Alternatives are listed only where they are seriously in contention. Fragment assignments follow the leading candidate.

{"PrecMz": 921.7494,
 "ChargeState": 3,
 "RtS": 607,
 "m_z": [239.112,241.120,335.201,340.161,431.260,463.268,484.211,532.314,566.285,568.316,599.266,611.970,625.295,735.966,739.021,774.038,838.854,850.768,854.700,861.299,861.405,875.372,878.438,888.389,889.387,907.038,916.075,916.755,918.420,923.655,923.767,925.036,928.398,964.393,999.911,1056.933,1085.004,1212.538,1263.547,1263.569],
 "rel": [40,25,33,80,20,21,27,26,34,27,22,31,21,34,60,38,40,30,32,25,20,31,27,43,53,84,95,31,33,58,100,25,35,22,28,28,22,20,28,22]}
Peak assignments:
- y5, 431.260
- y6 +T, 532.314
- y19^2, 918.420
- y27^2, 1212.538
- b2 +TH, 239.112
- b3 +T, 340.161
- b5 +GS, 484.211
- y13-NH3^2, 566.285
- b19-NH3^2, 928.398
- precursor-NH3^3, 916.075
Proposed peptide: THTGSGGGTGDDYGTHNTRGGGGMTGAVGK, tentative

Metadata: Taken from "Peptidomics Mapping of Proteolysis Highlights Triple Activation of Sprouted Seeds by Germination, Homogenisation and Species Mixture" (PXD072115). Mass spectrometer: timsTOF Pro.